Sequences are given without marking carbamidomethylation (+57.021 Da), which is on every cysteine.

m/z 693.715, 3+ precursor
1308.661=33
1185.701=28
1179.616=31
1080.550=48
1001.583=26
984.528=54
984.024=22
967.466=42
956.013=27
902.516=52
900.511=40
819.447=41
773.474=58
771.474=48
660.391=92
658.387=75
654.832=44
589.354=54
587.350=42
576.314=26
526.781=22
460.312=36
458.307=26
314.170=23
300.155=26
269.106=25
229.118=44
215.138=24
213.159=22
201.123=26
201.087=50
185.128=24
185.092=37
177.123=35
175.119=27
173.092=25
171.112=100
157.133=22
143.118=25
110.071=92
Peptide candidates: {"IGATTPSHMALVEIAEVLAR": "high, 90%"}
Chemical formula: C91H155N25O28S
Monoisotopic mass: 2078.1194 Da
Intensity explained: 62%
Bonds covered: 9 of 19
From protein: Fructose-bisphosphate aldolase (bma-aldo-1, A0A0H5S7G0)
Location: 154-173
Annotated peaks:
171.112	b2
110.071	H immonium
658.387	y6
201.087	internal-AE
1080.550	b11
771.474	y7
654.832	b13^2
229.118	internal-VE
967.466	b10
587.350	y5
900.511	y8
185.092	internal-PS
1308.661	b13
1179.616	b12
175.119	y1
201.123	internal-VE-CO
458.307	y4
300.155	internal-TTP
269.106	internal-HM
143.118	a2
173.092	internal-AT
185.128	internal-AL
314.170	internal-EIA
157.133	internal-AL-CO
213.159	internal-LV

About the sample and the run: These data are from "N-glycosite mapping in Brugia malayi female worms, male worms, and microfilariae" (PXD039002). Species of origin: Brugia malayi. Sample details: material: whole worms; time: adult female; treatment: PNGase F deglycosylation in 18O water; extract: total tryptic peptides (no enrichment). enzyme=trypsin. Fragment spectra were generated by HCD and measured on Q Exactive.